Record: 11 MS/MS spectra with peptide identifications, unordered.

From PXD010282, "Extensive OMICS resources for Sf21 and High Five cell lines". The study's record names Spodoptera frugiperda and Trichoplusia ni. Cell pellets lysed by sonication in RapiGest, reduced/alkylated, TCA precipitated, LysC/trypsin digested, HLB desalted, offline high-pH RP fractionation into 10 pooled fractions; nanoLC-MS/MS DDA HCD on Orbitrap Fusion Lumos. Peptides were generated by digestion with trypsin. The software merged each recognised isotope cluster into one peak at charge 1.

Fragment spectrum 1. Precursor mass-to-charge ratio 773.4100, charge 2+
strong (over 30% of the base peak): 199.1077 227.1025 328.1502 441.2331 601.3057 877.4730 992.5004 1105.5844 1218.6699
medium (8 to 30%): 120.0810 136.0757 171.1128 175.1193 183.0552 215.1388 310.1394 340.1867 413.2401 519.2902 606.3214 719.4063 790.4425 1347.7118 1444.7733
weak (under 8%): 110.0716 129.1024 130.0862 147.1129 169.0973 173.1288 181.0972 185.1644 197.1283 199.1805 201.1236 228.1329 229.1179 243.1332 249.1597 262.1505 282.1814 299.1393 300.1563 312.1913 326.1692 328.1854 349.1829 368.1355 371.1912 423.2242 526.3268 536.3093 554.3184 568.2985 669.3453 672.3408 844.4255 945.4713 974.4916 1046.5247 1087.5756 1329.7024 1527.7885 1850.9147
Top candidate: TPEILDSALSGLSSR (confidence 99%)
Elemental formula: C65H112N18O25
Fragment matches: 175.1193 (y1 +R); 262.1505 (y2 +S); 349.1829 (y3 +S); 519.2902 (y5 +GL); 606.3214 (y6 +S); 719.4063 (y7 +L); 790.4425 (y8 +A); 877.4730 (y9 +S); 992.5004 (y10 +D); 1105.5844 (y11 +L); 1218.6699 (y12 +I); 1347.7118 (y13 +E); 1444.7733 (y14 +P); 199.1077 (b2 +TP); 328.1502 (b3 +E); 441.2331 (b4 +I); 554.3184 (b5 +L); 669.3453 (b6 +D); 974.4916 (y10-H2O); 1087.5756 (y11-H2O); 1329.7024 (y13-H2O); 181.0972 (b2-H2O); 310.1394 (b3-H2O); 423.2242 (b4-H2O); 536.3093 (b5-H2O); 171.1128 (a2); 300.1563 (a3); 413.2401 (a4); 526.3268 (a5); 173.1288 (internal LS-CO); 201.1236 (internal LS); 215.1388 (internal EI-CO); 227.1025 (internal PE); 229.1179 (internal LD); 243.1332 (internal EI); 340.1867 (internal PEI); 568.2985 (internal PEILD)

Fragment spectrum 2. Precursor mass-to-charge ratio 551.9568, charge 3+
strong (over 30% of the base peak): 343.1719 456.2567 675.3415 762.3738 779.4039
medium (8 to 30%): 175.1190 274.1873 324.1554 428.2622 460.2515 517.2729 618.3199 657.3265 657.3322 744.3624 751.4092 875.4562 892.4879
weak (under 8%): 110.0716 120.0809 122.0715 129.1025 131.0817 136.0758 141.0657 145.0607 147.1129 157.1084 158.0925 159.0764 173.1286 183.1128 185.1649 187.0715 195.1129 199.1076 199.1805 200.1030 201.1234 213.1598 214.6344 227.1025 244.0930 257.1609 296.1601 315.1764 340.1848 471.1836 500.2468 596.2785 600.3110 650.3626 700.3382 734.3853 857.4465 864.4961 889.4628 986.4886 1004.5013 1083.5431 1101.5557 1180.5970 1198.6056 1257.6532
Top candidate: RGEIPPELSGTGGEVR (confidence 99%)
Elemental formula: C69H116N22O25
Fragment matches: 175.1190 (y1 +R); 274.1873 (y2 +V); 460.2515 (y4 +GE); 517.2729 (y5 +G); 618.3199 (y6 +T); 675.3415 (y7 +G); 762.3738 (y8 +S); 875.4562 (y9 +L); 1004.5013 (y10 +E); 1101.5557 (y11 +P); 1198.6056 (y12 +P); 343.1719 (b3 +RGE); 456.2567 (b4 +I); 650.3626 (b6 +PP); 779.4039 (b7 +E); 892.4879 (b8 +L); 157.1084 (y1-H2O); 158.0925 (y1-NH3); 257.1609 (y2-NH3); 500.2468 (y5-NH3); 600.3110 (y6-H2O); 657.3322 (y7-H2O); 744.3624 (y8-H2O); 857.4465 (y9-H2O); 986.4886 (y10-H2O); 1083.5431 (y11-H2O); 1180.5970 (y12-H2O); 315.1764 (a3); 428.2622 (a4); 751.4092 (a7); 864.4961 (a8); 131.0817 (internal GT-CO); 141.0657 (internal GT-H2O); 145.0607 (internal SG); 159.0764 (internal GT); 173.1286 (internal LS-CO); 183.1128 (internal LS-H2O); 187.0715 (internal GE); 195.1129 (internal PP); 199.1076 (internal PE-CO); 201.1234 (internal LS); 227.1025 (internal PE); 244.0930 (internal GGE); 324.1554 (internal PPE); 340.1848 (internal EIP)

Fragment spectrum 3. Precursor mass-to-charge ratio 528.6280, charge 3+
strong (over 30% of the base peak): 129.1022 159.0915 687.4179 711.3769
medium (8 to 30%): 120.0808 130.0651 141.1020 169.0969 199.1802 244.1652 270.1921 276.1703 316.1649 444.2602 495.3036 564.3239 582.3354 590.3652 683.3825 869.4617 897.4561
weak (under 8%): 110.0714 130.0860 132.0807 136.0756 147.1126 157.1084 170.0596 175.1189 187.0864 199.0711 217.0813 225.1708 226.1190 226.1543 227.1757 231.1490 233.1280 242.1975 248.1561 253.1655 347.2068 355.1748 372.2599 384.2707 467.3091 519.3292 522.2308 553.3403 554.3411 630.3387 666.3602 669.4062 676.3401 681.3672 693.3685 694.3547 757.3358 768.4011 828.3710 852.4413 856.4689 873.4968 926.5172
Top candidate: RIPQSEWPAFKPK (confidence 99%)
Elemental formula: C75H114N20O18
Fragment matches: 147.1126 (y1 +K); 244.1652 (y2 +P); 372.2599 (y3 +K); 519.3292 (y4 +F); 590.3652 (y5 +A); 687.4179 (y6 +P); 873.4968 (y7 +W); 270.1921 (b2 +RI); 495.3036 (b4 +PQ); 248.1561 (b4++); 582.3354 (b5 +S); 711.3769 (b6 +E); 897.4561 (b7 +W); 129.1022 (y1-H2O); 130.0860 (y1-NH3); 226.1543 (y2-H2O); 856.4689 (y7-NH3); 253.1655 (b2-NH3); 175.1189 (b3-H2O++); 564.3239 (b5-H2O); 693.3685 (b6-H2O); 694.3547 (b6-NH3); 242.1975 (a2); 467.3091 (a4); 554.3411 (a5); 683.3825 (a6); 869.4617 (a7); 141.1020 (internal PA-CO); 169.0969 (internal PA); 199.0711 (internal SE-H2O); 217.0813 (internal SE); 226.1190 (internal PQ); 276.1703 (internal FK); 316.1649 (internal PAF); 347.2068 (internal AFK); 355.1748 (internal WPA); 444.2602 (internal PAFK); 120.0808 (F immonium); 159.0915 (W immonium)

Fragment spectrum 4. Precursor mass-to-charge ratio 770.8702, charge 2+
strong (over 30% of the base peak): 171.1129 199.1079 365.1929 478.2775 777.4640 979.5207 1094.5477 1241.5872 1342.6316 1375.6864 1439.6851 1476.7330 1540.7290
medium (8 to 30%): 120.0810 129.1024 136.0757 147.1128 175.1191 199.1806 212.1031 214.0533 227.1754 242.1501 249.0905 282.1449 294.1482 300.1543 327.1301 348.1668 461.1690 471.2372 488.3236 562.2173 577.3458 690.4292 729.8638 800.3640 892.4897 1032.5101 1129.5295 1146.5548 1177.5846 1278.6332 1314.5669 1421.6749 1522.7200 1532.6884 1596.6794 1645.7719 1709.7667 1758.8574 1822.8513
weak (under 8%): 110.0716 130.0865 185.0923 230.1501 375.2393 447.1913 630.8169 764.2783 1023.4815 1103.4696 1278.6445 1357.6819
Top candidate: LIPNDSTPDMFYK (confidence 90%)
Elemental formula: C70H105N15O22S
Fragment matches: 147.1128 (y1 +K); 800.3640 (y6); 1103.4696 (y9 +DST); 1314.5669 (y11 +PN); 227.1754 (b2 +LI); 129.1024 (y1-H2O); 130.0865 (y1-NH3); 199.1806 (a2); 1540.7290 (parent); 120.0810 (F immonium); 136.0757 (Y immonium)

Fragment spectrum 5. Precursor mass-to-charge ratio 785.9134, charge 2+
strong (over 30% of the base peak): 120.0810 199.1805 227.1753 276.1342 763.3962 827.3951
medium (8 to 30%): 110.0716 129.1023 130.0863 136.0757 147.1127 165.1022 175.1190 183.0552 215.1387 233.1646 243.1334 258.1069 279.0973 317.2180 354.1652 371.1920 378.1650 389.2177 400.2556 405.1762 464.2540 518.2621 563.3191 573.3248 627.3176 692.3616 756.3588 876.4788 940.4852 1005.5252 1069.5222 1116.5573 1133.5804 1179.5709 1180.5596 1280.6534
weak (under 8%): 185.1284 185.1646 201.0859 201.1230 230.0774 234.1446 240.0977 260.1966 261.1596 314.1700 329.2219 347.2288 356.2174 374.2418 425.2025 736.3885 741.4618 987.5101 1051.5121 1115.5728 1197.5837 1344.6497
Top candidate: ILFQELAEYM(ox)GLK (confidence 99%)
Elemental formula: C73H115N15O21S
Fragment matches: 147.1127 (y1 +K); 260.1966 (y2 +L); 317.2180 (y3 +G); 464.2540 (y4 +M(ox)); 627.3176 (y5 +Y); 756.3588 (y6 +E); 827.3951 (y7 +A); 940.4852 (y8 +L); 1069.5222 (y9 +E); 1197.5837 (y10 +Q); 1344.6497 (y11 +F); 227.1753 (b2 +IL); 374.2418 (b3 +F); 129.1023 (y1-H2O); 130.0863 (y1-NH3); 400.2556 (y4-CH4SO); 563.3191 (y5-CH4SO); 692.3616 (y6-CH4SO); 763.3962 (y7-CH4SO); 876.4788 (y8-CH4SO); 1005.5252 (y9-CH4SO); 1051.5121 (y9-H2O); 1133.5804 (y10-CH4SO); 1179.5709 (y10-H2O); 1180.5596 (y10-NH3); 1280.6534 (y11-CH4SO); 199.1805 (a2); 185.1284 (internal LA); 201.0859 (internal AE); 215.1387 (internal EL-CO); 233.1646 (internal LF-CO); 240.0977 (internal QE-H2O); 243.1334 (internal EL); 258.1069 (internal QE); 261.1596 (internal LF); 276.1342 (internal FQ); 314.1700 (internal ELA); 371.1920 (internal QEL); 389.2177 (internal LFQ); 405.1762 (internal FQE); 518.2621 (internal LFQE); 120.0810 (F immonium); 136.0757 (Y immonium)

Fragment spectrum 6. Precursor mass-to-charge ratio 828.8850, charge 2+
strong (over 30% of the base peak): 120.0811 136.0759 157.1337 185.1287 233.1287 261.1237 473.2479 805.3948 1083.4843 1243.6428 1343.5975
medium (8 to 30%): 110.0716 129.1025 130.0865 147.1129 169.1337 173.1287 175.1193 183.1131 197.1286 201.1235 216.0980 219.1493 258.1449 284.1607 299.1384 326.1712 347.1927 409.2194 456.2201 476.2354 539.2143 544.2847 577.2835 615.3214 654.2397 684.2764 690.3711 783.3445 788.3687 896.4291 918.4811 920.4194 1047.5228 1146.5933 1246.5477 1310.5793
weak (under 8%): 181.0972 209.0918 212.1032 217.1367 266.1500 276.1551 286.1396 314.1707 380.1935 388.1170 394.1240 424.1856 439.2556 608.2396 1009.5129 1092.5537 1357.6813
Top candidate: ALEPYYDDLTEAEK (confidence 99%)
Elemental formula: C74H109N15O28
Fragment matches: 147.1129 (y1 +K); 276.1551 (y2 +E); 347.1927 (y3 +A); 476.2354 (y4 +E); 577.2835 (y5 +T); 690.3711 (y6 +L); 805.3948 (y7 +D); 920.4194 (y8 +D); 1083.4843 (y9 +Y); 1246.5477 (y10 +Y); 1343.5975 (y11 +P); 185.1287 (b2 +AL); 314.1707 (b3 +E); 1310.5793 (b11); 129.1025 (y1-H2O); 130.0865 (y1-NH3); 258.1449 (y2-H2O); 788.3687 (y7-NH3); 157.1337 (a2); 233.1287 (internal PY-CO); 261.1237 (internal PY); 394.1240 (internal YDD); 424.1856 (internal PYY); 539.2143 (internal PYYD); 654.2397 (internal PYYDD); 136.0759 (Y immonium)

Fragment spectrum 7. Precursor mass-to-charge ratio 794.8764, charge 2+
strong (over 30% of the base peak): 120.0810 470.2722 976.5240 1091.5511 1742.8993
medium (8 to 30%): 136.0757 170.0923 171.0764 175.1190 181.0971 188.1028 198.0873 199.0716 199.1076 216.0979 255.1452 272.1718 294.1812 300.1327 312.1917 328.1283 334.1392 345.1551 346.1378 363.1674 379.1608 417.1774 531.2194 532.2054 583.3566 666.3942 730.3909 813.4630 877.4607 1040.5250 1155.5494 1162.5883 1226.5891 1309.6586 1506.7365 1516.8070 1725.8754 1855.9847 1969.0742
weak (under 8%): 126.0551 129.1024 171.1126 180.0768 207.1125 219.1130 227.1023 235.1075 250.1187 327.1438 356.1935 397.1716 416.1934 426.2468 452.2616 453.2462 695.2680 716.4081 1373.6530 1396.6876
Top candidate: QSFADYFM(ox)IPTPR (confidence 99%)
Elemental formula: C73H105N17O21S
Fragment matches: 175.1190 (y1 +R); 272.1718 (y2 +P); 470.2722 (y4 +PT); 583.3566 (y5 +I); 730.3909 (y6 +M(ox)); 877.4607 (y7 +F); 1040.5250 (y8 +Y); 1155.5494 (y9 +D); 1226.5891 (y10 +A); 1373.6530 (y11 +F); 216.0979 (b2 +QS); 363.1674 (b3 +F); 255.1452 (y2-NH3); 356.1935 (y3-NH3); 452.2616 (y4-H2O); 453.2462 (y4-NH3); 666.3942 (y6-CH4SO); 813.4630 (y7-CH4SO); 976.5240 (y8-CH4SO); 1091.5511 (y9-CH4SO); 1162.5883 (y10-CH4SO); 1309.6586 (y11-CH4SO); 1396.6876 (y12-CH4SO); 198.0873 (b2-H2O); 199.0716 (b2-NH3); 345.1551 (b3-H2O); 346.1378 (b3-NH3); 416.1934 (b4-H2O); 417.1774 (b4-NH3); 531.2194 (b5-H2O); 532.2054 (b5-NH3); 695.2680 (b6-NH3); 188.1028 (a2); 171.1126 (internal PT-CO); 181.0971 (internal PT-H2O); 199.1076 (internal PT); 207.1125 (internal SF-CO); 219.1130 (internal FA); 235.1075 (internal SF); 294.1812 (internal IPT-H2O); 312.1917 (internal IPT); 334.1392 (internal FAD); 120.0810 (F immonium); 136.0757 (Y immonium)

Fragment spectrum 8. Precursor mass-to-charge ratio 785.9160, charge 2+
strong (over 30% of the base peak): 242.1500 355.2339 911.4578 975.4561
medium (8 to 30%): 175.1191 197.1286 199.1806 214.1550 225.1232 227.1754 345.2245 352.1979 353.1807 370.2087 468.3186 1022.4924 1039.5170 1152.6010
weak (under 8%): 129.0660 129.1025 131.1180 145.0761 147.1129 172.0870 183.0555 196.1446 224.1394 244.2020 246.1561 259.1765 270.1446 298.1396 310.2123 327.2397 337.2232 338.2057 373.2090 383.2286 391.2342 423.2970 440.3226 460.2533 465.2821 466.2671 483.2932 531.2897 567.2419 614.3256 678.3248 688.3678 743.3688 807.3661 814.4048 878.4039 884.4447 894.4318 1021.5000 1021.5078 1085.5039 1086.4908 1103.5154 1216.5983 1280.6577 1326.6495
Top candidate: LLQLQPAEM(ox)ADVAR (confidence 99%)
Elemental formula: C67H115N19O22S
Fragment matches: 175.1191 (y1 +R); 246.1561 (y2 +A); 345.2245 (y3 +V); 460.2533 (y4 +D); 531.2897 (y5 +A); 678.3248 (y6 +M(ox)); 807.3661 (y7 +E); 878.4039 (y8 +A); 975.4561 (y9 +P); 1103.5154 (y10 +Q); 1216.5983 (y11 +L); 227.1754 (b2 +LL); 355.2339 (b3 +Q); 468.3186 (b4 +L); 614.3256 (y6-CH4SO); 743.3688 (y7-CH4SO); 814.4048 (y8-CH4SO); 911.4578 (y9-CH4SO); 1039.5170 (y10-CH4SO); 1085.5039 (y10-H2O); 1086.4908 (y10-NH3); 1152.6010 (y11-CH4SO); 1280.6577 (y12-CH4SO); 1326.6495 (y12-H2O); 337.2232 (b3-H2O); 338.2057 (b3-NH3); 199.1806 (a2); 327.2397 (a3); 440.3226 (a4); 214.1550 (internal LQ-CO); 242.1500 (internal LQ); 298.1396 (internal PAE); 370.2087 (internal QLQ); 483.2932 (internal LQLQ)

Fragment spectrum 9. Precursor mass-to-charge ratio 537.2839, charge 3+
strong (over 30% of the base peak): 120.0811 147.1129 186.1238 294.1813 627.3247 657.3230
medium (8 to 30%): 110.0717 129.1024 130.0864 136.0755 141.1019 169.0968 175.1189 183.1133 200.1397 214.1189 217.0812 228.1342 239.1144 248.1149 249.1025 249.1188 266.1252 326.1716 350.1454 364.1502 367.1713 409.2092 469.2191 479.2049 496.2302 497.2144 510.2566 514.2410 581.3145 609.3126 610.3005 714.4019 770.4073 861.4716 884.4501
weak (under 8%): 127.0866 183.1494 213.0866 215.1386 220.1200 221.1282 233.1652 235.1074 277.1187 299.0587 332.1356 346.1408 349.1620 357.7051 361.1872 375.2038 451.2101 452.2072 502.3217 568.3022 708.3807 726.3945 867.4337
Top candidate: QHTFLVNLFTDFK (confidence 99%)
Elemental formula: C77H112N18O20
Fragment matches: 147.1129 (y1 +K); 294.1813 (y2 +F); 409.2092 (y3 +D); 510.2566 (y4 +T); 657.3230 (y5 +F); 770.4073 (y6 +L); 884.4501 (y7 +N); 266.1252 (b2 +QH); 367.1713 (b3 +T); 514.2410 (b4 +F); 627.3247 (b5 +L); 726.3945 (b6 +V); 129.1024 (y1-H2O); 130.0864 (y1-NH3); 248.1149 (b2-H2O); 349.1620 (b3-H2O); 350.1454 (b3-NH3); 496.2302 (b4-H2O); 497.2144 (b4-NH3); 609.3126 (b5-H2O); 610.3005 (b5-NH3); 708.3807 (b6-H2O); 186.1238 (internal VN-CO); 200.1397 (internal NL-CO); 214.1189 (internal VN); 217.0812 (internal TD); 228.1342 (internal NL); 239.1144 (internal HT); 346.1408 (internal FTD-H2O); 364.1502 (internal FTD); 375.2038 (internal NLF); 110.0717 (H immonium); 120.0811 (F immonium)

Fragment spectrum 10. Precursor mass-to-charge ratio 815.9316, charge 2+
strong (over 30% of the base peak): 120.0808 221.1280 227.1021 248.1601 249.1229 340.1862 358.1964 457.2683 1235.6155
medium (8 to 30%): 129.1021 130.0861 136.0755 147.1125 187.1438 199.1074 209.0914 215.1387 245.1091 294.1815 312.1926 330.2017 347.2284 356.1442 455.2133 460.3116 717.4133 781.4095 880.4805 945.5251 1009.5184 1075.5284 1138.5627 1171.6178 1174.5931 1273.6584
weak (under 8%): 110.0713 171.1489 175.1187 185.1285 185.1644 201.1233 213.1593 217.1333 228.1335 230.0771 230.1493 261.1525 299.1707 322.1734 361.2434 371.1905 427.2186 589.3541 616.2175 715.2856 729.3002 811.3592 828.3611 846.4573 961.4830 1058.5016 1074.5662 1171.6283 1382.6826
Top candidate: (ac)-TTIVVNDEQELVTK (confidence 99%)
Elemental formula: C70H119N17O27
Fragment matches: 147.1125 (y1 +K); 248.1601 (y2 +T); 347.2284 (y3 +V); 460.3116 (y4 +L); 589.3541 (y5 +E); 717.4133 (y6 +Q); 846.4573 (y7 +E); 961.4830 (y8 +D); 1075.5284 (y9 +N); 1174.5931 (y10 +V); 1273.6584 (y11 +V); 358.1964 (b3 +(ac)-TTI); 457.2683 (b4 +V); 129.1021 (y1-H2O); 130.0861 (y1-NH3); 230.1493 (y2-H2O); 1058.5016 (y9-NH3); 227.1021 (b2-H2O); 340.1862 (b3-H2O); 330.2017 (a3); 371.1905 (internal QEL)

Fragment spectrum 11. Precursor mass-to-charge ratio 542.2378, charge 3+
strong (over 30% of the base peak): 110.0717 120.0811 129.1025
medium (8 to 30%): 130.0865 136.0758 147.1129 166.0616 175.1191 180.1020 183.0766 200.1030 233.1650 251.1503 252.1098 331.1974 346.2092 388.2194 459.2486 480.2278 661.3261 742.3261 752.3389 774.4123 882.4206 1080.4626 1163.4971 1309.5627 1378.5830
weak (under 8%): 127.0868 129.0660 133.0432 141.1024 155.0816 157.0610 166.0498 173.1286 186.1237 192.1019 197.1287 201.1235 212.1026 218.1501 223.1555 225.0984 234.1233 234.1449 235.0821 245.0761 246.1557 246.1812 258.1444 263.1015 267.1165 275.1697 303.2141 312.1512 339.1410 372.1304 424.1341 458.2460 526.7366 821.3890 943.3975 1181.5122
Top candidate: FINHSC(cam)NPNC(cam)YAK (confidence 90%)
Elemental formula: C69H101N21O21S2
Fragment matches: 147.1129 (y1 +K); 218.1501 (y2 +A); 752.3389 (y6); 129.1025 (y1-H2O); 130.0865 (y1-NH3); 201.1235 (y2-NH3); 233.1650 (a2); 339.1410 (internal NHS); 372.1304 (internal C(cam)NP); 110.0717 (H immonium); 120.0811 (F immonium); 133.0432 (C(cam) immonium); 136.0758 (Y immonium)